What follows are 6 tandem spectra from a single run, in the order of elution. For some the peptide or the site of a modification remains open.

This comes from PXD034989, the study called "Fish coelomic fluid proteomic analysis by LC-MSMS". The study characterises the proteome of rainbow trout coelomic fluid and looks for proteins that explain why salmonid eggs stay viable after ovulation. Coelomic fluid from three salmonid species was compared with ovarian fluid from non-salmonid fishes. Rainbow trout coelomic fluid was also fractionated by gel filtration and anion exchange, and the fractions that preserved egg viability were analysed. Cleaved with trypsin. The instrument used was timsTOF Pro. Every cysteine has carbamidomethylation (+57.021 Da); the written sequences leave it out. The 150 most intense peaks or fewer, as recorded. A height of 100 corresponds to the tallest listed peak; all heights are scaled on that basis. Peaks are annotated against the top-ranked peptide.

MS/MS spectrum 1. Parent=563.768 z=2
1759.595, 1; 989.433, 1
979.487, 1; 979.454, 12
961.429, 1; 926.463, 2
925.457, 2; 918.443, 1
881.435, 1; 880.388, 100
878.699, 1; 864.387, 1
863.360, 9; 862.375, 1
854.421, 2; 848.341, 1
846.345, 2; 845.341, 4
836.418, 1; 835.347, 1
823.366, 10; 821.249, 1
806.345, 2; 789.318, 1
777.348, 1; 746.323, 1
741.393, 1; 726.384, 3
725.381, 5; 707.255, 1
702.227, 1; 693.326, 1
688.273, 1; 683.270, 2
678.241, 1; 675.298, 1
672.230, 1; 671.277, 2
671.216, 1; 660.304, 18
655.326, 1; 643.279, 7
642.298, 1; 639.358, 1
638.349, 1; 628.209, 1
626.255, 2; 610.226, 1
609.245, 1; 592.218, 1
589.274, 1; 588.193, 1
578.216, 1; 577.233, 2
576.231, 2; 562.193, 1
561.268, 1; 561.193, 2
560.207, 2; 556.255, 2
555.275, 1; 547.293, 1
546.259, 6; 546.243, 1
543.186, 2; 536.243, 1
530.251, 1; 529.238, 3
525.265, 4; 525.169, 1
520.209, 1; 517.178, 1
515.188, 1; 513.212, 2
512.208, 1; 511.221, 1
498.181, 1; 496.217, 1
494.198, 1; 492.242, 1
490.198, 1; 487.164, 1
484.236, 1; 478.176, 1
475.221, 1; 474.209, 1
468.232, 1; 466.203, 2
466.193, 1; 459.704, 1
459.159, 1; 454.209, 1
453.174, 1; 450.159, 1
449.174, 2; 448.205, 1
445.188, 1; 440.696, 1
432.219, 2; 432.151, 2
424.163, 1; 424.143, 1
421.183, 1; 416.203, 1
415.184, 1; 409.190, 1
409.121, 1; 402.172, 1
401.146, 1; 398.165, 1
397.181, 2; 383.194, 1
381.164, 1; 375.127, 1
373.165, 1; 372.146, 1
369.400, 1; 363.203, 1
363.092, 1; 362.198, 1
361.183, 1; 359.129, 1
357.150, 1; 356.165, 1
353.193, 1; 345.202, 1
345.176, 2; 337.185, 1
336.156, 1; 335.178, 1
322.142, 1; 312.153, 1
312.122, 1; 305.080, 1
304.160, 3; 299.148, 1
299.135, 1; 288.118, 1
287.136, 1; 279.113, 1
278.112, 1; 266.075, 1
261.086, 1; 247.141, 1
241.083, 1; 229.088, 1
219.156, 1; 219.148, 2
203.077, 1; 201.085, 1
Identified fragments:
y3	432.22
y4	546.26
y5	660.30
y7	880.39
y7++	440.70
y8	979.45
b2	247.14
b3	304.16
b7	823.37
y2-NH3	287.14
y3-NH3	415.18
y4-NH3	529.24
y5-H2O	642.30
y5-NH3	643.28
y5-NH3++	322.14
y7-H2O	862.38
y7-NH3	863.36
y8-H2O	961.43
b7-NH3	806.35
a2	219.15
internal-YN	278.11
internal-NNQ	357.15
internal-NQE	372.15
internal-GYNN	449.17
internal-YNNQ	520.21
Peptide call: FVGYNNQER
Certainty: confident
Calculated monoisotopic mass: 1125.5203 Da
Backbone bonds with an ion: 7 of 8
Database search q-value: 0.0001
Probable second peptide in the scan: AEAESLYQSK (2+), giving b2 201.09, y4 525.27, y5 638.35, y6 725.38, y7 854.42, y8 925.46

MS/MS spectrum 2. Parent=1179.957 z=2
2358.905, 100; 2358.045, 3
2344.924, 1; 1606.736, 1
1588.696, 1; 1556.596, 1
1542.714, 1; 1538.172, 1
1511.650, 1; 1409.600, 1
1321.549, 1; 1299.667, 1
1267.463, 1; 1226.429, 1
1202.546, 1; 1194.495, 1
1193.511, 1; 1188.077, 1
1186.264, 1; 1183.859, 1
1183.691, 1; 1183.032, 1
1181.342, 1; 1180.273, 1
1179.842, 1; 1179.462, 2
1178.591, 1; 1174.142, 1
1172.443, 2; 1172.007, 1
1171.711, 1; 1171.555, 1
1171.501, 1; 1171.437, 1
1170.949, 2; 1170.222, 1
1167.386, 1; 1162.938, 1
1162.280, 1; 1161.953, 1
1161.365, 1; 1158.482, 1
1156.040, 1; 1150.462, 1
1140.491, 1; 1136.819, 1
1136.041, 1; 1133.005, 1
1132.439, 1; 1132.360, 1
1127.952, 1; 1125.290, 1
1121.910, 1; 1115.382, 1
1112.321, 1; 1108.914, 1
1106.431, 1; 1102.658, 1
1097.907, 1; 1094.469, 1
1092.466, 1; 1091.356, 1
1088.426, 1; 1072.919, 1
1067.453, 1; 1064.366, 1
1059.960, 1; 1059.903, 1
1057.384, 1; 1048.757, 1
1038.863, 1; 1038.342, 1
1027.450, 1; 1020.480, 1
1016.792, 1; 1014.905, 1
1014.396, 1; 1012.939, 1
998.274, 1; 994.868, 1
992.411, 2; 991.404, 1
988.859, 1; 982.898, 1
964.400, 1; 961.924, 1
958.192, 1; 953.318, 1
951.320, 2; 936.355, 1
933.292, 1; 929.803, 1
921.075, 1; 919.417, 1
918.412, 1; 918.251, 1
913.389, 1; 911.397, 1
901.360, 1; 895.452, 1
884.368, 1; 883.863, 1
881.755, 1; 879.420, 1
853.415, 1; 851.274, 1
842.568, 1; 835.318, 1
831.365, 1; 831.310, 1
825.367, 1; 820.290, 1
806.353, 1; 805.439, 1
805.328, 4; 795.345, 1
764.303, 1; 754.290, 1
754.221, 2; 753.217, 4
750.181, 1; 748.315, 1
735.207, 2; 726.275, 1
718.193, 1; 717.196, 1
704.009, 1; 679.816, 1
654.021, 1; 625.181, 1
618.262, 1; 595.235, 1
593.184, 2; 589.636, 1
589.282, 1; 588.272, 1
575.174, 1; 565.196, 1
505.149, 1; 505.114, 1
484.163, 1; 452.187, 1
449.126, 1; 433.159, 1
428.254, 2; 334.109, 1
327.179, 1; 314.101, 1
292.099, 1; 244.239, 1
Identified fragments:
y4	428.25
y5	588.27
y6	748.32
y7	805.33
y8	991.40
y9	1092.47
y10	1193.51
y11	1321.55
y15++	883.86
y17++	1014.40
b4	433.16
b5	593.18
b6	753.22
b8	951.32
b9	1038.34
b11	1267.46
y14-H2O	1588.70
y14-NH3++	795.35
b3-H2O	314.10
b5-H2O	575.17
b6-H2O	735.21
b8-H2O	933.29
parent-H2O++	1170.95
parent-NH3++	1171.44
parent	2358.91
b6 M+1	754.22
y15++ M+1	884.37
y17++ M+1	1014.91
Peptide call: DSETCCPTSQTTWGCCPSPK
Certainty: probable
Calculated monoisotopic mass: 2357.9021 Da
Backbone bonds with an ion: 13 of 19
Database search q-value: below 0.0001

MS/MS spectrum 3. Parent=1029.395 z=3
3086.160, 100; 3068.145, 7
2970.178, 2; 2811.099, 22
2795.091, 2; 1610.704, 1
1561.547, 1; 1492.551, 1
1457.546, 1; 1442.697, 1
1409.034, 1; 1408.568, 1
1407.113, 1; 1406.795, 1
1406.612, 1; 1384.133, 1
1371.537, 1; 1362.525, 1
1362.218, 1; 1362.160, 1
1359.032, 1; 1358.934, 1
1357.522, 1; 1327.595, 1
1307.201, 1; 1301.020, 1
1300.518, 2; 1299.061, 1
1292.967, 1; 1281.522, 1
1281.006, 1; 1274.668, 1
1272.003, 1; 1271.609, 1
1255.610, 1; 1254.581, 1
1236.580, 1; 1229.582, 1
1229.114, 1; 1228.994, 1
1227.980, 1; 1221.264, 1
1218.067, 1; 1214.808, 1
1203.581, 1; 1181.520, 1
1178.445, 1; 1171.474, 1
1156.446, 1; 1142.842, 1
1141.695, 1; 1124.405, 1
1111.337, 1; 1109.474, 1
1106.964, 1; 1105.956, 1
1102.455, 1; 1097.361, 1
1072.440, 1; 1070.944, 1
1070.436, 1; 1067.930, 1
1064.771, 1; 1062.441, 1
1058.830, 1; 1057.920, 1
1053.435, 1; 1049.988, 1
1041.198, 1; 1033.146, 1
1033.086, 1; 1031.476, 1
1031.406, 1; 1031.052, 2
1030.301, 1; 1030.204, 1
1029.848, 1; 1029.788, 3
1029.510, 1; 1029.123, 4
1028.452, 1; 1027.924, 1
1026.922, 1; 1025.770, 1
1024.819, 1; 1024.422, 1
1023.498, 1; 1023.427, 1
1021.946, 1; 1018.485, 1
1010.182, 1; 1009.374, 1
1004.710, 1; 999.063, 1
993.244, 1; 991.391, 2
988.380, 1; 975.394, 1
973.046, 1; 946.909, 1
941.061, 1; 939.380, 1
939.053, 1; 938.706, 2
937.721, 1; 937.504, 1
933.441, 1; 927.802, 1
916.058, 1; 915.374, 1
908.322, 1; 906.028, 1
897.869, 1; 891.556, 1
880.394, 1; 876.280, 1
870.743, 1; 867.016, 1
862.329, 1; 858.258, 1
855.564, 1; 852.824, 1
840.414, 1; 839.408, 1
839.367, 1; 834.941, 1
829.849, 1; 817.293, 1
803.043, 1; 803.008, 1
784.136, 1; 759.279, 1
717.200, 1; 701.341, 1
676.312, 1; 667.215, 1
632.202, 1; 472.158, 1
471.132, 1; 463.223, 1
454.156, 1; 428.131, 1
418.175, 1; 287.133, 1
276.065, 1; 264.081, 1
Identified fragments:
y6	839.37
y10	1236.58
y15++	946.91
y16++	1026.92
y17++	1070.44
y18++	1105.96
y20++	1227.98
y23++	1357.52
y24	2811.10
b2	276.07
b6	632.20
b8	876.28
b14	1561.55
b20++	1124.41
b8-H2O	858.26
parent	3086.16
y17++ M+1	1070.94
Peptide call: DCPDGSDEASCVHMCEKPGDFLCEDR
Certainty: possible

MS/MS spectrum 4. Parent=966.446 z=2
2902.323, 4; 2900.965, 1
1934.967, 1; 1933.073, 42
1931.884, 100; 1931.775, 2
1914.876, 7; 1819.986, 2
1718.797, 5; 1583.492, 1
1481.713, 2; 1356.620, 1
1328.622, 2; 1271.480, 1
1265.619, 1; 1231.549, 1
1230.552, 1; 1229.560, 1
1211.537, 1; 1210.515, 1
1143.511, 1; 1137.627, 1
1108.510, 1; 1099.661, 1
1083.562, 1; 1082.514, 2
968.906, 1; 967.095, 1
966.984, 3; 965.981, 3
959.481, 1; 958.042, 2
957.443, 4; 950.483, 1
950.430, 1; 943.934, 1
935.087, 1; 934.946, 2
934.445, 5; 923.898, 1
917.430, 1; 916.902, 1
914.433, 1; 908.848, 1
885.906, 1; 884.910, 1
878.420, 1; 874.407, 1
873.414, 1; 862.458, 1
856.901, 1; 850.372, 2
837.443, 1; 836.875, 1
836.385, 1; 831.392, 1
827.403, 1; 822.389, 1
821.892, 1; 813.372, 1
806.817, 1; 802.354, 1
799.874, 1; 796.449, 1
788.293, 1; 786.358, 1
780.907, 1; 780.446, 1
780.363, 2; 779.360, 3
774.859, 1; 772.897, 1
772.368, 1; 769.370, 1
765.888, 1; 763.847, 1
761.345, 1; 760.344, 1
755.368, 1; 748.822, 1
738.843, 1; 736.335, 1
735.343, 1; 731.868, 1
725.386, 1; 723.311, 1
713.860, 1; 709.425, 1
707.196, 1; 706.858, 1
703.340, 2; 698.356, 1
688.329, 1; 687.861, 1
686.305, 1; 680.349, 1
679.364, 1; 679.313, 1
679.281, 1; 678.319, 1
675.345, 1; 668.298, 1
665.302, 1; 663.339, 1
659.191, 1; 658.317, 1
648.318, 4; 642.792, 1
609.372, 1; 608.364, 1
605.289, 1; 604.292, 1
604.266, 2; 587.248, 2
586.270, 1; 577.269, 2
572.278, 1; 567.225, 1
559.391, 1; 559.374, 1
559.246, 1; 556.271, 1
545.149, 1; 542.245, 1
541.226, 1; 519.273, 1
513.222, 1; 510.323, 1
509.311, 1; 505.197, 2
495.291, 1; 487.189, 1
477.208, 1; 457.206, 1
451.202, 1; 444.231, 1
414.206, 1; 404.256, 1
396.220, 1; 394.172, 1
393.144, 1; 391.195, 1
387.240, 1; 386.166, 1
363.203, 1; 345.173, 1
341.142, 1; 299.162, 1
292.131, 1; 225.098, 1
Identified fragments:
y3	404.26
y4	519.27
y5	648.32
y6	779.36
y7	878.42
y9	1082.51
y10	1229.56
y11	1328.62
y16++	916.90
b4	386.17
b5	457.21
b6	604.27
b7	703.34
b8	850.37
y8-H2O	917.43
y10-H2O	1211.54
y14-H2O++	821.89
y16-CH4SO++	884.91
b6-H2O	586.27
b6-NH3	587.25
b7-NH3	686.31
a7	675.35
parent-CH4SO++	934.45
parent-H2O++	957.44
parent	1931.88
y6 M+1	780.36
y14-H2O++ M+1	822.39
parent-CH4SO++ M+1	934.95
Peptide call: VDGNAFVM(ox)FGVMEDEKK
Certainty: probable
Calculated monoisotopic mass: 1930.8805 Da
Backbone bonds with an ion: 11 of 16
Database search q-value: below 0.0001
Probable second peptide in the scan: LPGLQVTSPDGAHTSVIIK (2+), giving b7 709.43, b8 796.45, y11 1137.63, y18 1819.99

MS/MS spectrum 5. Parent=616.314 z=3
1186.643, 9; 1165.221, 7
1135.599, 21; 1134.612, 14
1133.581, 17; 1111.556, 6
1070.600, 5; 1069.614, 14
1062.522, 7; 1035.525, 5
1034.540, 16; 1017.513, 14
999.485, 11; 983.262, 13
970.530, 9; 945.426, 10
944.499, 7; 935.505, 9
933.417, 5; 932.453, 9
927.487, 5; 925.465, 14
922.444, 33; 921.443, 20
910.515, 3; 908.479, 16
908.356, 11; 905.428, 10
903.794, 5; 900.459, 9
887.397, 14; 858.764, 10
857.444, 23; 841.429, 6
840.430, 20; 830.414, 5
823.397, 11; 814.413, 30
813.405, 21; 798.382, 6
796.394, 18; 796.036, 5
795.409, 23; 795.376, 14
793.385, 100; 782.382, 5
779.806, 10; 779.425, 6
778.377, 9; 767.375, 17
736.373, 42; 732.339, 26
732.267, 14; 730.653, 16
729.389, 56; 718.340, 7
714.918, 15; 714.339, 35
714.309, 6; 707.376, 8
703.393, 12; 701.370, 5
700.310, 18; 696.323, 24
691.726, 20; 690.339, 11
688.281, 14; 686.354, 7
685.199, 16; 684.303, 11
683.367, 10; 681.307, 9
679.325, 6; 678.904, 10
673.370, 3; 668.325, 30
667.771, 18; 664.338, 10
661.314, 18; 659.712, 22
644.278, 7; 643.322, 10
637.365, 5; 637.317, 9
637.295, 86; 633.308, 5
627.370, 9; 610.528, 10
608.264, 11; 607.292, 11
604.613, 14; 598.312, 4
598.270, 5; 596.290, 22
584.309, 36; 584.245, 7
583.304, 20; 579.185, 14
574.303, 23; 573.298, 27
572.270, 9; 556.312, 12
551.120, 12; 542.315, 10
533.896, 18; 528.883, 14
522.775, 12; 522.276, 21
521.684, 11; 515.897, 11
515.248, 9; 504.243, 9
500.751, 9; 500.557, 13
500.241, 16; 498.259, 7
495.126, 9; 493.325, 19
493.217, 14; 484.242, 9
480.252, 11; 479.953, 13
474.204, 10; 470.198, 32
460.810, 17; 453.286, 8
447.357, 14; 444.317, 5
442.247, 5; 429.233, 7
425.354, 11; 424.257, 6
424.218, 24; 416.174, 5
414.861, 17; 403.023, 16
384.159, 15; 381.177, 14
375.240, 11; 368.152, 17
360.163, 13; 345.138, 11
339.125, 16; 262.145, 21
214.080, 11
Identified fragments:
y3	375.24
y4	522.28
y5	637.30
y6	736.37
y7	793.39
y8	921.44
y9	1034.54
y10	1133.58
b4	345.14
b6	572.27
b8	714.34
b9	813.41
b12	1111.56
y5-CH4SO	573.30
y6-H2O	718.34
y7-CH4SO	729.39
y8-CH4SO	857.44
y9-CH4SO	970.53
y9-NH3	1017.51
y11-H2O	1186.64
y13-H2O++	686.35
b8-H2O	696.32
b9-H2O	795.41
b9-NH3	796.39
b10-H2O	908.48
Peptide call: GATDINAAVLQGVDM(ox)ISR
Certainty: confident
Calculated monoisotopic mass: 1845.9255 Da
Backbone bonds with an ion: 10 of 17
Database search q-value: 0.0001

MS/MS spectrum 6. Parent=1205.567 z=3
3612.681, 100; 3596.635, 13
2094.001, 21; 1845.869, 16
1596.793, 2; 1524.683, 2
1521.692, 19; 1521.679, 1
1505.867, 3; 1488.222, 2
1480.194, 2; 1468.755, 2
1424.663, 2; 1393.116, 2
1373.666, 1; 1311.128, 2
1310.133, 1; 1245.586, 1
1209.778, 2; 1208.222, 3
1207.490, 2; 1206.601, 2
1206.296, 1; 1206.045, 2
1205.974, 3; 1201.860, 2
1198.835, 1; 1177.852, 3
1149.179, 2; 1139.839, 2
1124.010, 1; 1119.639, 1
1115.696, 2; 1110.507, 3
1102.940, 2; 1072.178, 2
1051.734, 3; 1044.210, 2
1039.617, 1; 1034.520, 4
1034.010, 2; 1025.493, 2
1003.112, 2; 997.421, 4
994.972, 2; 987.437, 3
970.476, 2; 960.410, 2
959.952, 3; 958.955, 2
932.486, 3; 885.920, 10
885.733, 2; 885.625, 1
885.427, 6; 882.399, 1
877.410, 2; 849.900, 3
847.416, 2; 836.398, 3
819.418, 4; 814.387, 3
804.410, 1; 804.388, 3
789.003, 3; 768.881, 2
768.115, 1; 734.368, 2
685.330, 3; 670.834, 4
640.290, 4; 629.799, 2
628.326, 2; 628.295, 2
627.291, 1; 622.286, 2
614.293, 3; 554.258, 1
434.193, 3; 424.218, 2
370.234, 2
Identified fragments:
y3	424.22
y5	640.29
y8	882.40
y9	997.42
y10	1110.51
y14	1521.68
y17	1845.87
y18++	958.96
y21++	1124.01
b6	685.33
b11++	628.30
b13++	734.37
b14++	814.39
b15++	849.90
b16++	885.43
b19	2094.00
b28++	1488.22
y5-H2O	622.29
Peptide call: DGWTPKPLCAEIVCAAPNIPNAEIDGGQSENYK
Certainty: probable
Calculated monoisotopic mass: 3613.6817 Da
Backbone bonds with an ion: 13 of 32
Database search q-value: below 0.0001